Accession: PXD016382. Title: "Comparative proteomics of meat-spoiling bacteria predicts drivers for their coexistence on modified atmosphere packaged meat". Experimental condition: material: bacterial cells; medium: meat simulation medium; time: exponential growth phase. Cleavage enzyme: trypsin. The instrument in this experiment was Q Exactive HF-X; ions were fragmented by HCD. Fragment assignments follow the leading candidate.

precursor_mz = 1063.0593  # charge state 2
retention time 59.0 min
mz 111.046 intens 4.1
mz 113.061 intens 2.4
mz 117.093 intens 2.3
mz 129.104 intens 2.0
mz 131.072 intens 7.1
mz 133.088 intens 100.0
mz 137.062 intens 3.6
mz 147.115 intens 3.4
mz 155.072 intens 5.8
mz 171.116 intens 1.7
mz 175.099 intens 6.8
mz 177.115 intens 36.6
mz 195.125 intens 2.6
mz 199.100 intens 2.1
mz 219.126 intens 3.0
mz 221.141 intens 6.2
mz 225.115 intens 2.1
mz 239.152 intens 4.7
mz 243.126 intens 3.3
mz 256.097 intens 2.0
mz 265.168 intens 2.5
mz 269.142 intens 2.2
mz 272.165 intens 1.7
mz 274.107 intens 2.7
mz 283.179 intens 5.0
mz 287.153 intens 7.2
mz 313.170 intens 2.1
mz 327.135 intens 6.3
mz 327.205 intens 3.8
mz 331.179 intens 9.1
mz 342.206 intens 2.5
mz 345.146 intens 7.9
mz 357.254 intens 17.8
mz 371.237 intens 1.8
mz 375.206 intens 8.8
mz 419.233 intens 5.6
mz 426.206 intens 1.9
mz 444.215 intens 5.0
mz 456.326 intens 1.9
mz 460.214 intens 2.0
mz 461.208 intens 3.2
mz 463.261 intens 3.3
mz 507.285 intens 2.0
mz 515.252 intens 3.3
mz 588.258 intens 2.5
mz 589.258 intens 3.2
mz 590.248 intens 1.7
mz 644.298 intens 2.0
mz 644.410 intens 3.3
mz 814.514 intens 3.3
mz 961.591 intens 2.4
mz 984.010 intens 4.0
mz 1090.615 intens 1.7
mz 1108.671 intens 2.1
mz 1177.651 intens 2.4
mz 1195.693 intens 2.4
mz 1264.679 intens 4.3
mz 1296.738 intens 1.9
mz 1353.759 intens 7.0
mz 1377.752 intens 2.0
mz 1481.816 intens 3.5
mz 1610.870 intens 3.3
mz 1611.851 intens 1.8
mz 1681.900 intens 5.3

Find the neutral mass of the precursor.
Result 2124.104 Da; calc: (m/z − 1.00728) × 2.

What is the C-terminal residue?
Lysine, symbol K.

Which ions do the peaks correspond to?
147.115 y1 +K; 357.254 y3 +PL; 456.326 y4 +V; 644.410 y6 +ST; 814.514 y8 +GL; 961.591 y9 +F; 1195.693 y11 +SF; 1296.738 y12 +T; 1353.759 y13 +G; 1481.816 y14 +Q; 1610.870 y15 +E; 1681.900 y16 +A; 274.107 b3 +GDT; 345.146 b4 +A; 444.215 b5 +V; 515.252 b6 +A; 644.298 b7 +E; 129.104 y1-H2O; 256.097 b3-H2O; 327.135 b4-H2O; 426.206 b5-H2O; 272.165 int(TAV)

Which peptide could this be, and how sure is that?
GDTAVAEQGTSFFGLSTVPLK (prob. 99%)

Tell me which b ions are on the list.
b3, b4, b5, b6 and b7.

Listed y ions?
y1, y3, y4, y6, y8, y9, y11, y12, y13, y14, y15 and y16.

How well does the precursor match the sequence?
theoretical_mz=1063.0442; error=+14.2 ppm.

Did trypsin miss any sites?
No site was missed.